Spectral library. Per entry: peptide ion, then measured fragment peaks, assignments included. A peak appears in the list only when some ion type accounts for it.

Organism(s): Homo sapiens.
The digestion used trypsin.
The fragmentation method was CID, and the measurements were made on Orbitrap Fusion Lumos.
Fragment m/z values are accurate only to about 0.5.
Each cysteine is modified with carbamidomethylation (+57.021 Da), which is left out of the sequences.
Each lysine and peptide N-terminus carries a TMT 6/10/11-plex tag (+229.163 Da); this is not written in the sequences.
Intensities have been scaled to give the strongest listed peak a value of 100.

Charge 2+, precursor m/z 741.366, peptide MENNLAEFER
732.69|100 = precursor-H2O++
1031.55|88 = b7
1307.69|44 = b9
451.35|39 = y3
718.45|34 = b4
1121.63|33 = y9
831.47|31 = b5
902.55|30 = b6
490.30|22 = b2
1178.68|16 = b8
719.61|12 = b4 isotope
604.34|11 = b3
Assignment confidence: 99%

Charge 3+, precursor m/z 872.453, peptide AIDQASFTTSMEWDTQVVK
1071.38|100 = b17++
1120.97|58 = b18++
376.31|37 = y1
475.37|31 = y2
957.73|18 = b15++
574.43|18 = y3
849.69|13 = b13++
702.66|12 = y4
962.65|9 = b7
918.63|9 = y6
756.66|8 = b12++
476.37|7 = y2 isotope
575.40|7 = y3 isotope
1104.68|6 = y7
803.60|6 = y5
1512.79|6 = b12 isotope
377.31|6 = y1 isotope
1234.63|5 = b10-NH3
1511.79|5 = b12
Assignment confidence: 99%

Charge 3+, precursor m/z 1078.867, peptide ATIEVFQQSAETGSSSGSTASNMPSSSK
734.53|100 = y5
1251.54|82 = b23++
735.52|46 = y5 isotope
865.55|25 = y6
1066.66|14 = y8
1233.86|14 = b9
1433.77|12 = b11
743.57|11 = b5
1137.71|11 = y9
1146.77|10 = b8
1138.68|9 = y9 isotope
1304.78|8 = b10
890.58|8 = b6
979.59|8 = y7
1234.72|7 = b9 isotope
1018.76|7 = b7
1534.83|6 = b12
744.53|6 = b5 isotope
840.22|5 = b14++
463.39|5 = y2
1238.69|4 = y10
376.34|4 = y1
Assignment confidence: 99%

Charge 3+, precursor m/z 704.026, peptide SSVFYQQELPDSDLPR
799.45|100 = y7
599.93|99 = b8++
656.46|63 = b9++
920.14|20 = b14++
912.51|19 = y8
650.40|16 = b4
941.54|16 = b6
1311.74|15 = b9
813.47|15 = b5
400.28|12 = y7++
535.43|12 = b7++
800.42|10 = y7 isotope
1198.58|10 = b8
272.17|8 = y2
1041.53|8 = y9
503.39|6 = b3
863.52|6 = b13++
585.50|5 = y10++
456.92|5 = y8++
587.35|5 = y5
1312.71|4 = b9 isotope
649.40|4 = y11++
913.43|4 = y8 isotope
806.01|3 = b12++
781.41|3 = y7-H2O
376.26|3 = a2
1169.68|3 = y10
647.33|3 = b9-H2O++
651.41|3 = b4 isotope
942.54|3 = b6 isotope
Assignment confidence: 99%